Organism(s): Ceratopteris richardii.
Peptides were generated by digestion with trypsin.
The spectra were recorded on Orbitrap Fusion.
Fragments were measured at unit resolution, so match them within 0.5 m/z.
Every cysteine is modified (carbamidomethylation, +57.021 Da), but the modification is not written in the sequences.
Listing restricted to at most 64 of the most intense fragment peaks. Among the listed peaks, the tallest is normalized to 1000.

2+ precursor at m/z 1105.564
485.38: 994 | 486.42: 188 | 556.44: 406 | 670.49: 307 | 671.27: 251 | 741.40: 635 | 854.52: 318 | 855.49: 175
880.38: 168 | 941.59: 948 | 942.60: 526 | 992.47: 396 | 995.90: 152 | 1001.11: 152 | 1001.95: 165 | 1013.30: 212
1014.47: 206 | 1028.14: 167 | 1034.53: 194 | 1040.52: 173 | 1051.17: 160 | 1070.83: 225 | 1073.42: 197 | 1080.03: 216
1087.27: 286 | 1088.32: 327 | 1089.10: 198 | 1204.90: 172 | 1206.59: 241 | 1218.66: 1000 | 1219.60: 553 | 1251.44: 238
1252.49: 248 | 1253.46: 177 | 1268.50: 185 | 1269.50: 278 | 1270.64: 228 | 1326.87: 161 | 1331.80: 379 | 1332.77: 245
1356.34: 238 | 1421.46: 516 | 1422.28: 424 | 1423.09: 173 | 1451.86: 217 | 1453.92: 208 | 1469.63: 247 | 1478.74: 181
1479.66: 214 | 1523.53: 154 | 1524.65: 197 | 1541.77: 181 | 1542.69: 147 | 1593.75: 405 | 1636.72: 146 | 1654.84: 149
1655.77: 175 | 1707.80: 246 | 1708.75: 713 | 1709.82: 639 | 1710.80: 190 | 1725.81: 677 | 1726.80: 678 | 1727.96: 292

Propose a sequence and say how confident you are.
1. AIGFIDDM(+15.99)INYSLANAPLQK	confident, 99%

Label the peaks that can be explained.
485.38 is y4, 556.44 is y5, 670.49 is y6, 741.40 is y7, 854.52 is y8, 941.59 is y9, 1218.66 is y11, 1331.80 is y12, 1478.74 is y13, 1593.75 is y14, 1708.75 is y15, 992.47 is b9, 1269.50 is b11, 1469.63 is b13, 1654.84 is b15, 1725.81 is b16, 1251.44 is b11-H2O, 1252.49 is b11-NH3, 1636.72 is b15-H2O, 1707.80 is b16-H2O, 486.42 is y4 isotope, 855.49 is y8 isotope, 942.60 is y9 isotope, 1219.60 is y11 isotope, 1253.46 is b11-NH3 isotope, 1270.64 is b11 isotope, 1332.77 is y12 isotope, 1655.77 is b15 isotope, 1709.82 is y15 isotope, 1726.80 is b16 isotope

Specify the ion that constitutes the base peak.
m/z: 1218.66 | Ion: y11 | Description: the last 11 residues (NYSLANAPLQK), charge 1+